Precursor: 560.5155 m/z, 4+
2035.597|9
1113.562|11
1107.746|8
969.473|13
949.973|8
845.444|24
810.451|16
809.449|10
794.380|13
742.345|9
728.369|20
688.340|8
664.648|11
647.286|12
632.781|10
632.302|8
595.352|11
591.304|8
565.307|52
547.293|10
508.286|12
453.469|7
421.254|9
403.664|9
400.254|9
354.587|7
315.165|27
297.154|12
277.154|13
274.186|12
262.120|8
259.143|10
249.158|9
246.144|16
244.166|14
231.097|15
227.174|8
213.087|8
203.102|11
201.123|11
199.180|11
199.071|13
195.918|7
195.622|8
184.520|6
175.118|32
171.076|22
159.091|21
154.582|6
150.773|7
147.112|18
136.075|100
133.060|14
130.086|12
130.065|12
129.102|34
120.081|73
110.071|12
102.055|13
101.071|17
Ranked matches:
1) TEQKDFDGRSEFAYGSFVR (99%)
PTMs: none; Molecular formula: C99H143N27O33; Explained intensity: 43%; Backbone bonds with an ion: 9 of 18; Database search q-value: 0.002; Protein: Alpha-crystallin (hspX, P9WMK1); Location: 82-100
Labelled peaks: imm Q = 101.071, imm E = 102.055, imm F = 120.081, imm Y = 136.075, y1 = 175.118, a2 = 203.102, b2-H2O = 213.087, b2 = 231.097, y2 = 274.186, y3 = 421.254, y4 = 508.286, y5-H2O = 547.293, y5 = 565.307, b11++ = 647.286, y12++ = 688.340, y6 = 728.369

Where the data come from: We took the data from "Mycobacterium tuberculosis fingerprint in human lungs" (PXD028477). The study covers Homo sapiens and Mycobacterium tuberculosis H37Rv. Sample details: material: exhaled breath condensate; extract: total protein, trypsin digest. The enzyme used for digestion was trypsin. Instrument: Q Exactive HF-X.